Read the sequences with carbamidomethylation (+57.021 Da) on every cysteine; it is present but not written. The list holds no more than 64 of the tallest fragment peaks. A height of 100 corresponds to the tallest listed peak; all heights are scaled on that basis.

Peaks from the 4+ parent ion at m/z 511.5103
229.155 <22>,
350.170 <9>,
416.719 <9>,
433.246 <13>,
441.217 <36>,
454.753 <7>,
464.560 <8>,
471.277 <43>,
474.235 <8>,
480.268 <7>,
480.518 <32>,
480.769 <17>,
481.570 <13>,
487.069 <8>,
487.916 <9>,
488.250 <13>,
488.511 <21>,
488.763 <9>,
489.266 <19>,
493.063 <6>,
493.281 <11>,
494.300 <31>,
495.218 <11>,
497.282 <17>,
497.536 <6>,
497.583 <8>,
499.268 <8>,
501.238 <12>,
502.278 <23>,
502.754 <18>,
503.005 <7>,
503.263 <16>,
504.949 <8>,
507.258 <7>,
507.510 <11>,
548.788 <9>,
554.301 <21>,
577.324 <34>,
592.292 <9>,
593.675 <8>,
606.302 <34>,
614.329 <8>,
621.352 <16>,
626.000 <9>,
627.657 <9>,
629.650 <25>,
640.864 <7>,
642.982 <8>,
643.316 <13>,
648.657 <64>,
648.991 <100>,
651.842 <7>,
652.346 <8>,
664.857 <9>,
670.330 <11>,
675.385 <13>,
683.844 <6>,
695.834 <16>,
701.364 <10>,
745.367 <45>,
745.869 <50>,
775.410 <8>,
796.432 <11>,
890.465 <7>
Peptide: VGLRDYQDEKADVIMKY
Certainty: high, 99%
Modified residues: none
Precursor mass error: -1.1 ppm
Share of listed intensity explained: 41%
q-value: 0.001
Species: Chlamydomonas reinhardtii
Measured neutral mass: 2042.012 Da
Order taken from the database: L3-Y6, E9-D12, M15-Y17
Interpreted peaks:
y16³⁺ 13C: 648.991
y16³⁺: 648.657
b13²⁺ 13C: 745.869
b13²⁺: 745.367
y3: 441.217
y10²⁺: 606.302
y15³⁺: 629.650
y4: 554.301
b12²⁺: 695.834
y11²⁺: 670.330
p-NH3⁴⁺ 13C: 507.510
y9²⁺: 548.788
b7²⁺: 416.719
b8²⁺: 474.235
p-NH3⁴⁺: 507.258

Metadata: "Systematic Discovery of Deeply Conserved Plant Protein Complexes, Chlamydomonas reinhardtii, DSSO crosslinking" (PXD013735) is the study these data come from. This sample is of Chlamydomonas reinhardtii origin. Sample conditions: run type: fraction series; strain: UTEX 90; material: whole-cell native extract; treatment: DSSO crosslinking (0.5 mM, 1 hour); extract: size exclusion chromatography fraction of native extract; fraction: SEC fraction 15. Proteins were cut into peptides with chymotrypsin. Instrument = Orbitrap Fusion Lumos; fragmentation = CID.